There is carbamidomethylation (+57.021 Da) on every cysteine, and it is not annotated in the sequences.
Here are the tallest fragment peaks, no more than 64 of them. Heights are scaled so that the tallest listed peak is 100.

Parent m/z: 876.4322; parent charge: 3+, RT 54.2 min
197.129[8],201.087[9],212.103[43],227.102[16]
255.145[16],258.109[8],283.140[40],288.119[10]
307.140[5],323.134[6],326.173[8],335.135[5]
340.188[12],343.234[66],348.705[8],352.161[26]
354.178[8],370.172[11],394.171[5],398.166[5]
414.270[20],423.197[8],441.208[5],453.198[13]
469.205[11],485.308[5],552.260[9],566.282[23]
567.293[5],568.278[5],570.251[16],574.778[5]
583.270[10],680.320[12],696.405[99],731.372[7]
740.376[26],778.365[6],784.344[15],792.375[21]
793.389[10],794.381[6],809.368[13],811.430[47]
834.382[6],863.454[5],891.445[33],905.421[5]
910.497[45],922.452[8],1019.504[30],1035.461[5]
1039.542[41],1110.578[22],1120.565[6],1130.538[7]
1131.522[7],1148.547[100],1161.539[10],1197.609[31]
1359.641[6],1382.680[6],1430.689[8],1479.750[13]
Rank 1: LPEPEPEVQEPGGASAEVDPNAAPVK
Certainty: 99%
Modifications: none
Calculated monoisotopic mass: 2626.2762 Da
Mass error: -0.6 ppm
Matched intensity: 80%
Backbone bonds with an ion: 17 of 25
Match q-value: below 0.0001
Protein: General secretion pathway protein C (gspC, Q1D9D9)
Position in protein: 85-110
Assignments:
ion	m/z
y3	343.23
y4	414.27
y5	485.31
y7	696.41
y7++	348.71
y8	811.43
y9	910.50
y10	1039.54
y11	1110.58
y12	1197.61
y15	1382.68
y16	1479.75
y16++	740.38
b3	340.19
b5	566.28
b7	792.38
b8	891.45
b9	1019.50
b10	1148.55
b13	1359.64
b14	1430.69
y16-H2O++	731.37
b10-H2O	1130.54
b10-NH3	1131.52
a8	863.45
PV internal	197.13
AE internal	201.09
PN internal	212.10
PE internal	227.10
QE internal	258.11
PNA internal	283.14
SAE internal	288.12
PEV internal	326.17
PNAA internal	354.18
PGGAS internal	370.17
DPNA internal	398.17
PGGASA internal	441.21
PEPE internal	453.20
PEVQE internal	583.27

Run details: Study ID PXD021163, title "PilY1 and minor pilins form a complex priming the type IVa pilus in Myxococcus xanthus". The specimen is from Myxococcus xanthus DK 1622. Recorded for this sample: strain: DK1622 derivative. Proteins were subjected to digestion with trypsin. The measurements were made on Q Exactive.